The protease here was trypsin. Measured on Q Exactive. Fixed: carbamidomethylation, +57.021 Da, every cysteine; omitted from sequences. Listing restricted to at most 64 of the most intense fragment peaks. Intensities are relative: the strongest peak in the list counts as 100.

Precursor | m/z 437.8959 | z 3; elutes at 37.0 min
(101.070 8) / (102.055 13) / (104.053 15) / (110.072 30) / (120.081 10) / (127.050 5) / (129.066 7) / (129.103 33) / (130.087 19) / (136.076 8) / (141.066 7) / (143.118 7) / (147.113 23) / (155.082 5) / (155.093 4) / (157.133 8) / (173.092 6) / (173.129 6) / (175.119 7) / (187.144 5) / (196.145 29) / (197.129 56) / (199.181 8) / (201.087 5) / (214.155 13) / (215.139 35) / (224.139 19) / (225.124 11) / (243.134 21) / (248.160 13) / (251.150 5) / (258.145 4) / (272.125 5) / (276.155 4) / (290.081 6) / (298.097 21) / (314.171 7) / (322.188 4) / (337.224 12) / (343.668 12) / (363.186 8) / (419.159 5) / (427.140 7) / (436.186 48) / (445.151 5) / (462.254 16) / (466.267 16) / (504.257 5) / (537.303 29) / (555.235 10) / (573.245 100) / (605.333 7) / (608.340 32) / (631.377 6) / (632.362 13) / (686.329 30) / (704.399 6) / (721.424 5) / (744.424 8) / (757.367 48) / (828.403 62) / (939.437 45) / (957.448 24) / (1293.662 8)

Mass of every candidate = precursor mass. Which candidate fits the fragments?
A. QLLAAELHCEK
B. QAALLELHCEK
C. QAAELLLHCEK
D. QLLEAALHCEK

Option D.

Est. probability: 99%
Peak labels: 573.245 [y4], 828.403 [y7], 436.186 [y3], 757.367 [y6], 939.437 [y8-H2O], 215.139 [int. LE-CO], 129.103 [y1-H2O], 608.340 [b6-H2O], 110.072 [immonium H], 686.329 [y5], 537.303 [b5-H2O], 957.448 [y8], 147.113 [y1], 243.134 [int. LE], 298.097 [int. HC], 130.087 [y1-NH3], 224.139 [b2-H2O], 466.267 [b4-H2O], 214.155 [a2], 102.055 [immonium E], 343.668 [y5 2+], 337.224 [b3-H2O], 225.124 [b2-NH3], 555.235 [y4-H2O], 101.070 [a1], 427.140 [int. HCE], 314.171 [int. LEA], 290.081 [int. CE], 173.092 [int. EA-CO], 201.087 [int. EA], 251.150 [int. LH], 721.424 [b7-H2O], 419.159 [y3-NH3], 272.125 [int. EAA], 258.145 [y2-H2O], 276.155 [y2], 322.188 [int. ALH]